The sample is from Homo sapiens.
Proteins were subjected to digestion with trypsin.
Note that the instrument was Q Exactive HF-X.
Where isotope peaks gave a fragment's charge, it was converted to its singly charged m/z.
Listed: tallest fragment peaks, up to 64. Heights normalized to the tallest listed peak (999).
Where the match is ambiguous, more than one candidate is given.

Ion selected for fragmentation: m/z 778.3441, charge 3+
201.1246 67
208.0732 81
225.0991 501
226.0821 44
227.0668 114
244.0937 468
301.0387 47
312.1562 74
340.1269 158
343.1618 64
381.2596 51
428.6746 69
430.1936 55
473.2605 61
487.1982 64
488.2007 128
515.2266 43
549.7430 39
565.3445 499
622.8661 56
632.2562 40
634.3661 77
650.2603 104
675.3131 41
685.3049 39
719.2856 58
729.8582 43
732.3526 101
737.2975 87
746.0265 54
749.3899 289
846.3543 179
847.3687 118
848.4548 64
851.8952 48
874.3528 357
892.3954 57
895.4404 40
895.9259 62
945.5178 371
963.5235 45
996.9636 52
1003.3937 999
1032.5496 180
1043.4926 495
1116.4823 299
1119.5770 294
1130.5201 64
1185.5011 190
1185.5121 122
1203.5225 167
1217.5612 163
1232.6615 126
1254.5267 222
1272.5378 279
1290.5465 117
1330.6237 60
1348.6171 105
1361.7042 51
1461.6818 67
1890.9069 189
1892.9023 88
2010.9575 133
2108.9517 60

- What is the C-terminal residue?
  Arginine (R).

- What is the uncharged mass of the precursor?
  2332.010 Da = 3 × (m/z − 1.00728).

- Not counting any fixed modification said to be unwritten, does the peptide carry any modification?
  Yes - phosphorylation on S15 and a heavy SILAC label on R20.

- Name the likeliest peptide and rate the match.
  SHDFYSHELSSPVDS[+79.9663]PSSLR[+6.0201], probability 99%

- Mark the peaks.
  LS internal: 201.1246
b2+: 225.0991
PVD internal: 312.1562
b3+: 340.1269
y3+: 381.2596
b7-H2O++: 428.6746
y9-H3PO4++: 473.2605
b4+: 487.1982
b9-H2O++: 549.7430
y5+: 565.3445
b5-H2O+: 632.2562
y6-H3PO4+: 634.3661
b5+: 650.2603
b12-H2O++: 685.3049
b6-H2O+: 719.2856
y6+: 732.3526
b6+: 737.2975
y7-H3PO4+: 749.3899
a7+: 846.3543
y7+: 847.3687
y8-H3PO4+: 848.4548
b7+: 874.3528
y9-H3PO4+: 945.5178
b8+: 1003.3937
y10-H3PO4+: 1032.5496
y9+: 1043.4926
b9+: 1116.4823
y11-H3PO4+: 1119.5770
y10+: 1130.5201
b10-H2O+: 1185.5011
b10+: 1203.5225
y11+: 1217.5612
y12-H3PO4+: 1232.6615
b11-H2O+: 1272.5378
b11+: 1290.5465
y12+: 1330.6237
y13-H3PO4+: 1361.7042
y18-H3PO4+: 2010.9575
y18+: 2108.9517

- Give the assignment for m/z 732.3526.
  The peak at m/z 732.3526 is y6+: the last 6 residues (SPSSLR), charge 1+.

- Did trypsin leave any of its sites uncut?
  No missed sites.